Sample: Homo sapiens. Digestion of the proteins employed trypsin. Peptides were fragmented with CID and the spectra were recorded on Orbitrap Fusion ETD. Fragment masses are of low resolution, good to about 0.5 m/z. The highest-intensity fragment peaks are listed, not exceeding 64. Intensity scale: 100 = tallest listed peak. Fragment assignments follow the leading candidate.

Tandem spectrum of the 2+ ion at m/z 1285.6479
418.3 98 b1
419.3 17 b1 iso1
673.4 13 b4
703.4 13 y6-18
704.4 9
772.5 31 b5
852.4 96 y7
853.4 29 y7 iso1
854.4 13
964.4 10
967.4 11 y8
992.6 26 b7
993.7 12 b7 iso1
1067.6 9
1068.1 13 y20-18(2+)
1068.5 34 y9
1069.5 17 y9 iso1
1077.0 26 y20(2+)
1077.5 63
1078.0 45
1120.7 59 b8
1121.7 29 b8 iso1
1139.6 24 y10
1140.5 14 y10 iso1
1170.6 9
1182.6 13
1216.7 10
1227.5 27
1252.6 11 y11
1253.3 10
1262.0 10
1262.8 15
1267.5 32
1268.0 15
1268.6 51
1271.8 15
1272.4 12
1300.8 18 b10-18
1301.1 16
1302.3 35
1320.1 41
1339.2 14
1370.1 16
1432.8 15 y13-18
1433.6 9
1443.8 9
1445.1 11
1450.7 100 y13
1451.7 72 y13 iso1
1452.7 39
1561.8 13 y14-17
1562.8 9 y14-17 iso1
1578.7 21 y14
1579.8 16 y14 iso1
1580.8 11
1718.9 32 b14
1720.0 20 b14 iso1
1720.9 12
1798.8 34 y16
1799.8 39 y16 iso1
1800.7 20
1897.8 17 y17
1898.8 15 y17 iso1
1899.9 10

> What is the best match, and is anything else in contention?
[iTRAQ8plex]-IPSAVGYQPTLATDMGTMQER
Est. probability: 0.99
Could also be: none close

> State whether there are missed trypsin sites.
Missed cleavages: none.

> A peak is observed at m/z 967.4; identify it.
m/z: 967.4 | Ion: y8 | Description: the last 8 residues (DMGTMQER), charge 1+

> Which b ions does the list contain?
b1, b4, b5, b7, b8 and b14.

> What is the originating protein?
ATP synthase F(1) complex subunit beta, mitochondrial (ATP5F1B, P06576), residues 325 to 345.